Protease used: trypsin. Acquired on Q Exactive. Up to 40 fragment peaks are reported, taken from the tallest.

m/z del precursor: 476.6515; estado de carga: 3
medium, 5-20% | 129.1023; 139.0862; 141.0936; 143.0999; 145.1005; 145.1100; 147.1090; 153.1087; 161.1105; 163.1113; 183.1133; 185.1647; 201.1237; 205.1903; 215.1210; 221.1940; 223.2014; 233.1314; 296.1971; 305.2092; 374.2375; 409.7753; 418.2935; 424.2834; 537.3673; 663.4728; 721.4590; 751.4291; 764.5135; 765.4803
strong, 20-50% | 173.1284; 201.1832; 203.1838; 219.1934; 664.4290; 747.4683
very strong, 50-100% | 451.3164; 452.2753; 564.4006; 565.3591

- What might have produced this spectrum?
  [iTRAQ8plex]-FLVTVIK[iTRAQ8plex]
ID confidence: secure, 99%

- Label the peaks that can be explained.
  VT-CO internal 173.1284
VT-H2O internal 183.1133
VT internal 201.1237
intact tag 305.2092
a1 424.2834
y1 451.3164
b1 452.2753
a2 537.3673
y2 564.4006
b2 565.3591
y3 663.4728
b3 664.4290
b4-H2O 747.4683
y4 764.5135
b4 765.4803

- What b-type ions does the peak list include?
  b1, b2, b3 and b4.

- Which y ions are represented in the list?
  y1, y2, y3 and y4.